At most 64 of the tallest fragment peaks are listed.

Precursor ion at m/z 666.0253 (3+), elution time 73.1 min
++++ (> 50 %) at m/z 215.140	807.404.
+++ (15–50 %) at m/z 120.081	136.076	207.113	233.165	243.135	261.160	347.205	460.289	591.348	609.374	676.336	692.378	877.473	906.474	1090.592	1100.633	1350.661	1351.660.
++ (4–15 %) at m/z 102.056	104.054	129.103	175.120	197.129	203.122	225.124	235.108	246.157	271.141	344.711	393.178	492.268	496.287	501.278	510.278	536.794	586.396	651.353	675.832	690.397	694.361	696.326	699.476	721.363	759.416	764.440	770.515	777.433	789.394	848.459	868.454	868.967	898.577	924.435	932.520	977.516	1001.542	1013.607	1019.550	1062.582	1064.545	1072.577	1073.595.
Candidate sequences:
1. ELPRIPPESAVDTMLTAR | confident
Chemical formula: C86H146N24O28S | Monoisotopic mass: 1995.0459 Da | Mass error: +4.1 ppm | Matched intensity: 53% | Protein match: Phosphoprotein associated with glycosphingolipid-enriched microdomains 1 (PAG1, Q9NWQ8) | Taxon: Homo sapiens | Measured neutral mass: 1995.054 Da
Fragment matches:
a1: 102.056
M immonium: 104.054
y1: 175.120
a2: 215.140
b2-18: 225.124
b2: 243.135
y2: 246.157
b6-18^2: 344.711
y3: 347.205
y4: 460.289
b4: 496.287
b9-18^2: 501.278
b9^2: 510.278
b10-18^2: 536.794
b5: 609.374
internal-PRIPPE: 690.397
y6: 692.378
y7-18: 789.394
y7: 807.404
y16^2: 877.473
y8: 906.474
b8: 932.520
y9: 977.516
b9-18: 1001.542
b9: 1019.550
y10: 1064.545
b10-18: 1072.577
b10: 1090.592

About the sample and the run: The sample was prepared from Homo sapiens. Experimental condition: extract: whole proteome; method: triplex SILAC (light/medium/heavy), basic reversed-phase fractionation, Q Exactive; silac mix: light DMSO, medium lenalidomide 1 uM, heavy lenalidomide 10 uM; fraction: 12. Proteolysis was carried out with trypsin. Fragmentation = HCD.